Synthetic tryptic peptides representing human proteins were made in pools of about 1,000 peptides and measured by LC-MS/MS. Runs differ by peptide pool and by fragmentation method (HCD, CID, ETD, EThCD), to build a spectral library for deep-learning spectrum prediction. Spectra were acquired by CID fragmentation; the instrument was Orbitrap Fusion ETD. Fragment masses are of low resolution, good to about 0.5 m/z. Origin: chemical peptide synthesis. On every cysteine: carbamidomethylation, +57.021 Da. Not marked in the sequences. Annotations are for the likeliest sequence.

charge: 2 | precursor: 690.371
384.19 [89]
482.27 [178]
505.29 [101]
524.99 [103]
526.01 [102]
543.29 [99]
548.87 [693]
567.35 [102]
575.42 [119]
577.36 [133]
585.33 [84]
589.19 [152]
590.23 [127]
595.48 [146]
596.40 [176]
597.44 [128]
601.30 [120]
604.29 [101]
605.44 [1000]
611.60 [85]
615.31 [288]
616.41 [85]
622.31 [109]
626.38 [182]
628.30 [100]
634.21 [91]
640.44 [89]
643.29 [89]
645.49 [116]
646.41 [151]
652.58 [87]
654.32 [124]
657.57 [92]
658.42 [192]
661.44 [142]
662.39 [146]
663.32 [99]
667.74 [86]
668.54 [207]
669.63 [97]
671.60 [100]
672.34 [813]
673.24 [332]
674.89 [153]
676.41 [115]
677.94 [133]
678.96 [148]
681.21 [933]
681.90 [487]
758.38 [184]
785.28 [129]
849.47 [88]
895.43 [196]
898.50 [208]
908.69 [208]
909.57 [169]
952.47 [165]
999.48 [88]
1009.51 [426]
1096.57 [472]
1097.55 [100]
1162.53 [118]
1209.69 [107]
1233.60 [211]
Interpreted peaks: y(4) at 482.27; y(9)++ at 505.29; y(10)++ at 548.87; y(5)-H2O at 577.36; y(5) at 595.48; b(7)-H2O at 604.29; y(11)++ at 605.44; b(7) at 622.31; p-H2O++ at 681.21; y(6) at 758.38; y(7) at 895.43; b(9) at 898.50; y(8) at 952.47; b(10) at 999.48; y(9) at 1009.51; y(10) at 1096.57; y(10) M+1 at 1097.55; b(11) at 1162.53; y(11) at 1209.69; b(12) at 1233.60
Peptide matches:
1. GILSGGHYITYAK: firm
Backbone bonds with an ion: 11 of 12; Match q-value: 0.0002; Specificity: one end was not made by the enzyme; Order not fixed by the main ion series: G1-I2